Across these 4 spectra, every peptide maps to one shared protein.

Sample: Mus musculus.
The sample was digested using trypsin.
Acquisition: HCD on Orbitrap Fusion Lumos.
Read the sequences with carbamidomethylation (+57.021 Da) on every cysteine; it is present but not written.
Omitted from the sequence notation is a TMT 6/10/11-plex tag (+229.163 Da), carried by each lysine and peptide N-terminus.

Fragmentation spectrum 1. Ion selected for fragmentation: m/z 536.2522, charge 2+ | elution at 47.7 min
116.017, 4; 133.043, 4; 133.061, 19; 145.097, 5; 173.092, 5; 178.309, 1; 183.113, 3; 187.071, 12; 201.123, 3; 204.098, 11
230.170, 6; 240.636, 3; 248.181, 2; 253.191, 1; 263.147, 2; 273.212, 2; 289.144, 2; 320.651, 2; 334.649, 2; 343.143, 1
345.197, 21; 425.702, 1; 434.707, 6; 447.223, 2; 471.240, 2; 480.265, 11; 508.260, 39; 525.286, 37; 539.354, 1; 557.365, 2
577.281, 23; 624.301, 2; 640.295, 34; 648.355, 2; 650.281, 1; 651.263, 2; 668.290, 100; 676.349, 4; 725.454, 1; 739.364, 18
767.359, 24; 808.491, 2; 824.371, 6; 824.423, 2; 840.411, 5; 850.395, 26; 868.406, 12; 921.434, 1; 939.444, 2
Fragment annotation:
* 133.061 = y(1)
* 204.098 = y(2)
* 345.197 = b(1)
* 508.260 = b(2)
* 668.290 = b(3)
* 767.359 = b(4)
* 868.406 = b(5)
* 939.444 = b(6)
* 187.071 = y(2)-NH3
* 650.281 = b(3)-H2O
* 850.395 = b(5)-H2O
* 921.434 = b(6)-H2O
* 480.265 = a(2)
* 640.295 = a(3)
* 739.364 = a(4)
* 840.411 = a(5)
* 145.097 = internal TA-CO
* 173.092 = internal TA
* 183.113 = internal VT-H2O
* 201.123 = internal VT
* 133.043 = Imm-C(cam)
* 230.170 = cleaved tag
ID: DYCVTAN (99%)

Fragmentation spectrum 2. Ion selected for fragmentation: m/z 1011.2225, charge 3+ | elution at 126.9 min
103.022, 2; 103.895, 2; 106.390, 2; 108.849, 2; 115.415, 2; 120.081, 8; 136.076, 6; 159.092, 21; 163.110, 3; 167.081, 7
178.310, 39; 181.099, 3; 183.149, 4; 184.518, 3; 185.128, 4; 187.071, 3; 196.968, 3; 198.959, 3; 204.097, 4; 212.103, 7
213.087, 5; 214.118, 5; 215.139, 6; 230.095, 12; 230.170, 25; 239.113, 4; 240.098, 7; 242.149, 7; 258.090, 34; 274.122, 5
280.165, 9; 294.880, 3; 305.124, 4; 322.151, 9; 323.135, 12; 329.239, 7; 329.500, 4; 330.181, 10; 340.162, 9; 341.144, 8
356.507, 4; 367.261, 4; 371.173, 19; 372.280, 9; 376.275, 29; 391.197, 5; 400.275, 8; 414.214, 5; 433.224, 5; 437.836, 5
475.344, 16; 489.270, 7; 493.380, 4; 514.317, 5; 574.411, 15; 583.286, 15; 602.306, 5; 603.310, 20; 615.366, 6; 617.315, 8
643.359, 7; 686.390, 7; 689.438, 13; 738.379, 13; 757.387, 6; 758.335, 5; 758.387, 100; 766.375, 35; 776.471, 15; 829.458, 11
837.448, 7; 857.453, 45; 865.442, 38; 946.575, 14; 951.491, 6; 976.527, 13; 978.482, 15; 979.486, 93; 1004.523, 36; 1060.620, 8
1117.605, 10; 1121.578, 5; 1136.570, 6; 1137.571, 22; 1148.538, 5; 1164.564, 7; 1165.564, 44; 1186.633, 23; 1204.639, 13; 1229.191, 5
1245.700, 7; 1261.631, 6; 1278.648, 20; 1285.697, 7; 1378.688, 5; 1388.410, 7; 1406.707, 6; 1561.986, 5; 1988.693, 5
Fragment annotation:
* 376.275 = y(1)
* 475.344 = y(2)
* 574.411 = y(3)
* 689.438 = y(4)
* 776.471 = y(5)
* 946.575 = y(7)
* 1060.620 = y(8)
* 1245.700 = y(10)
* 400.275 = b(2)
* 514.317 = b(3)
* 643.359 = b(4)
* 758.387 = b(5)
* 857.453 = b(6)
* 1004.523 = b(7)
* 1117.605 = b(8)
* 1204.639 = b(9)
* 1186.633 = b(9)-H2O
* 1285.697 = b(10)-H2O
* 372.280 = a(2)
* 615.366 = a(4)
* 829.458 = a(6)
* 976.527 = a(7)
* 371.173 = internal PCI
* 120.081 = Imm-F
* 230.170 = cleaved tag
ID: GINEDVFLSVPCILGQNGISDVVK (99%)

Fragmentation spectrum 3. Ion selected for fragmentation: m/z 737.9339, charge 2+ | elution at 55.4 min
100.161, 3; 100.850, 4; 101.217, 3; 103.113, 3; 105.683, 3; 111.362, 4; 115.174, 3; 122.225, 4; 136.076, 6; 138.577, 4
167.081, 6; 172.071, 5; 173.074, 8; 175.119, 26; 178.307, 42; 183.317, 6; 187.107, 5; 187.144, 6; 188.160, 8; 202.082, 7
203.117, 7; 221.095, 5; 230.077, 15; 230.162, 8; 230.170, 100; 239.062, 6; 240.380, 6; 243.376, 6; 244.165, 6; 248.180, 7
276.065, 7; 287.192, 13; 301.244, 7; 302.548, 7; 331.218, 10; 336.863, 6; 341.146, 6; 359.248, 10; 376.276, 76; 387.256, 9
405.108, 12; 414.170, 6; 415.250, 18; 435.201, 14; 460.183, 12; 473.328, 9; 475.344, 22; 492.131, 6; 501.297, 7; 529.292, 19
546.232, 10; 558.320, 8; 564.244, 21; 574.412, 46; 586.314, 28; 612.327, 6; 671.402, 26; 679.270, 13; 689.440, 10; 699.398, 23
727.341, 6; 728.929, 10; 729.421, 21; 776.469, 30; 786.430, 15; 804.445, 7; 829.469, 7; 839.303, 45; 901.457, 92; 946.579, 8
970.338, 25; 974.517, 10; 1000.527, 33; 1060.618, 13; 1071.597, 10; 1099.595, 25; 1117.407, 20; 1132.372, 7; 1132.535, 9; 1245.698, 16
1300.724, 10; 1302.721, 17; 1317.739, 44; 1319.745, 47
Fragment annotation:
* 376.276 = y(1)
* 475.344 = y(2)
* 574.412 = y(3)
* 689.440 = y(4)
* 776.469 = y(5)
* 946.579 = y(7)
* 1060.618 = y(8)
* 287.192 = b(1)
* 415.250 = b(2)
* 529.292 = b(3)
* 586.314 = b(4)
* 699.398 = b(5)
* 786.430 = b(6)
* 901.457 = b(7)
* 1000.527 = b(8)
* 1099.595 = b(9)
* 359.248 = y(1)-NH3
* 387.256 = a(2)
* 501.297 = a(3)
* 558.320 = a(4)
* 671.402 = a(5)
* 1071.597 = a(9)
* 728.929 = precursor-H2O 2+
* 729.421 = precursor-NH3 2+
* 172.071 = internal NG
* 230.170 = cleaved tag
ID: GQNGISDVVK (99%)

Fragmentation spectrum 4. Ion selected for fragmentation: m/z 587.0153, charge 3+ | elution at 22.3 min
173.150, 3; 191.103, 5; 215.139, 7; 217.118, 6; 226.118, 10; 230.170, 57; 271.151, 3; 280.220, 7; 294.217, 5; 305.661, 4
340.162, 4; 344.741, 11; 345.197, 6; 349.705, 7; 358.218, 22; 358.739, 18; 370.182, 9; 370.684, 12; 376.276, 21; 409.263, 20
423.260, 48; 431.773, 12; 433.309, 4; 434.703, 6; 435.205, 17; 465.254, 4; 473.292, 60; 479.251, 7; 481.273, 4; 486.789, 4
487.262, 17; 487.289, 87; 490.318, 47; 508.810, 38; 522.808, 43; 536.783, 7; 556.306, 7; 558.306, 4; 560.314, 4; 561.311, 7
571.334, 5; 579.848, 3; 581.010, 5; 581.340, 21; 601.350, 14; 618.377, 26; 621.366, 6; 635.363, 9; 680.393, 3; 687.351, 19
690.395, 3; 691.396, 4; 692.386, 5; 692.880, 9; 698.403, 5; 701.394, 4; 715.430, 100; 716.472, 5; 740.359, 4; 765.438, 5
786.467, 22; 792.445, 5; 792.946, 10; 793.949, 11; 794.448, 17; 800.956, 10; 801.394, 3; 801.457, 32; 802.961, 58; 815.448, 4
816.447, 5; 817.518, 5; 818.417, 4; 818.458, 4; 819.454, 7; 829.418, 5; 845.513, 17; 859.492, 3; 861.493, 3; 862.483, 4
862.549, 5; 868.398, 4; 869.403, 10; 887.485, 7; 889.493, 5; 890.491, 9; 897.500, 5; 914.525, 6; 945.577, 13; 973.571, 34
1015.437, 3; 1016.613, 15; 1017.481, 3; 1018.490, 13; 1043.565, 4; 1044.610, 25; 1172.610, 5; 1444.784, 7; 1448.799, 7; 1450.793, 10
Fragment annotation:
* 376.276 = y(1)
* 490.318 = y(2)
* 618.377 = y(3)
* 715.430 = y(4)
* 358.218 = y(4) 2+
* 786.467 = y(5)
* 914.525 = y(6)
* 1043.565 = y(7)
* 1172.610 = y(8)
* 294.217 = b(1) 2+
* 716.472 = b(2)
* 358.739 = b(2) 2+
* 845.513 = b(3)
* 423.260 = b(3) 2+
* 973.571 = b(4)
* 487.289 = b(4) 2+
* 1044.610 = b(5)
* 522.808 = b(5) 2+
* 571.334 = b(6) 2+
* 635.363 = b(7) 2+
* 692.386 = b(8) 2+
* 473.292 = y(2)-NH3
* 601.350 = y(3)-NH3
* 698.403 = y(4)-NH3
* 349.705 = y(4)-NH3 2+
* 897.500 = y(6)-NH3
* 817.518 = a(3)
* 945.577 = a(4)
* 1016.613 = a(5)
* 581.010 = precursor-H2O 3+
* 581.340 = precursor-NH3 3+
* 226.118 = internal PQ
* 340.162 = internal PQN
* 230.170 = cleaved tag
ID: KEEQAPQNK (99%)

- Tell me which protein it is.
  L-lactate dehydrogenase A chain (Ldha, P06151).

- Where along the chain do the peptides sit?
  KEEQAPQNK (14-22), DYCVTAN (82-88), GINEDVFLSVPCILGQNGISDVVK (282-305), GQNGISDVVK (296-305).

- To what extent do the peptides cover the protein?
  40/332 residues (12%).